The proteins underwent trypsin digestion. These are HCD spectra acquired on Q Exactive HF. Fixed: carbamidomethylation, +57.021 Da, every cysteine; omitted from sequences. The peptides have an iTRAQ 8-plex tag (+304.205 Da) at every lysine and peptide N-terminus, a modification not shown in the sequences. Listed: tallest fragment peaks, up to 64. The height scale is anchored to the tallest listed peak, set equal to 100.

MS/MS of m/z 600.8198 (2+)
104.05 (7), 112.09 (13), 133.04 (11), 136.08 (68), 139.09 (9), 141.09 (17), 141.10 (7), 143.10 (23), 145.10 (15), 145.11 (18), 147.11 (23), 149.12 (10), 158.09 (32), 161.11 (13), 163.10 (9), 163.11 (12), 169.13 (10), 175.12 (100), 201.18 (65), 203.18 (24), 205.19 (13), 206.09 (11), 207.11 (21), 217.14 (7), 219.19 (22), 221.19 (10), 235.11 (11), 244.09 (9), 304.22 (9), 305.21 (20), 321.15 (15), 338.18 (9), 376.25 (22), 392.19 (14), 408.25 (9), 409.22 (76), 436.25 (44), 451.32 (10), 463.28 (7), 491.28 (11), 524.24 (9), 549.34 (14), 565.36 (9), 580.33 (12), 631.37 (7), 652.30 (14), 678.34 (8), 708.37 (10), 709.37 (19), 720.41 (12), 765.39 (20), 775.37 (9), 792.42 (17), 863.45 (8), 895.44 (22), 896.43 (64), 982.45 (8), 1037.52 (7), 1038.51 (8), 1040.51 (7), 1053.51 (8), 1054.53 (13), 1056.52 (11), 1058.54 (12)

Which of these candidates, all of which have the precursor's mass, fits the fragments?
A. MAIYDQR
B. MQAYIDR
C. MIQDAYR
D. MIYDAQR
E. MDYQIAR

(C)

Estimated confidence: 99%
Matched peaks: 104.05 immonium M, 112.09 immonium R-17, 136.08 immonium Y, 158.09 y1-17, 175.12 y1, 321.15 y2-17, 338.18 y2, 392.19 y3-17, 408.25 a1, 409.22 y3, 436.25 b1, 524.24 y4, 549.34 b2, 652.30 y5, 765.39 y6, 792.42 b4, 863.45 b5